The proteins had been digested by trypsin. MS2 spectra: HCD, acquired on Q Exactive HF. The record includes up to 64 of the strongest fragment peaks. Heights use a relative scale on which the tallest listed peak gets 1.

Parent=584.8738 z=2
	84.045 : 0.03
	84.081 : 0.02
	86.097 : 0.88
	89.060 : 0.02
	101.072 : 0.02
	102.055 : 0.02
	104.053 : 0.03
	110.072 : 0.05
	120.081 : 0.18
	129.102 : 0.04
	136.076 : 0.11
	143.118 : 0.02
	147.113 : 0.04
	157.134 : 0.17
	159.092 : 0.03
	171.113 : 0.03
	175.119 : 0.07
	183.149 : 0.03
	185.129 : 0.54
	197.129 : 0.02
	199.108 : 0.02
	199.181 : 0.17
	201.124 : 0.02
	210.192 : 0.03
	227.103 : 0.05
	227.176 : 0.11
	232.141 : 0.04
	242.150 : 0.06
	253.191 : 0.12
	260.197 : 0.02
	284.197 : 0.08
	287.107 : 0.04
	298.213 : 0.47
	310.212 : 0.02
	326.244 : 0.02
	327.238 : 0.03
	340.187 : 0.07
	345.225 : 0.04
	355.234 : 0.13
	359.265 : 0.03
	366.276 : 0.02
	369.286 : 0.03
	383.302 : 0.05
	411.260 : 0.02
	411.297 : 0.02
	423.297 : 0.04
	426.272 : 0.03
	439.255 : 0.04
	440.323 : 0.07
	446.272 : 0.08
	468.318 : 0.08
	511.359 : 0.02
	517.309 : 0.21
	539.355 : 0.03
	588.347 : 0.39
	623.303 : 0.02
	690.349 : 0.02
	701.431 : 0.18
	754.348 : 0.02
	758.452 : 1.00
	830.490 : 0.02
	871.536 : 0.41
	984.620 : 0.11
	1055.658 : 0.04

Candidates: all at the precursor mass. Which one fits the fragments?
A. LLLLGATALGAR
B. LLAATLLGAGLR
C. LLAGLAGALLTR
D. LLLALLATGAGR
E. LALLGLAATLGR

Answer: E
Series b and y, matched ions: 4 for A, 6 for B, 9 for C, 6 for D and 15 for E.

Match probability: 0.99
Annotated peaks: 86.097 = immonium L/I | 143.118 = internal-LG-CO | 157.134 = a2 | 171.113 = internal-LG | 175.119 = y1 | 185.129 = b2 | 199.181 = internal-LL-CO | 227.176 = internal-LL | 232.141 = y2 | 242.150 = internal-GLA | 284.197 = internal-LLG | 298.213 = b3 | 345.225 = y3 | 355.234 = internal-ALLG | 383.302 = a4 | 411.297 = b4 | 440.323 = a5 | 446.272 = y4 | 468.318 = b5 | 517.309 = y5 | 588.347 = y6 | 701.431 = y7 | 758.452 = y8 | 871.536 = y9 | 984.620 = y10 | 1055.658 = y11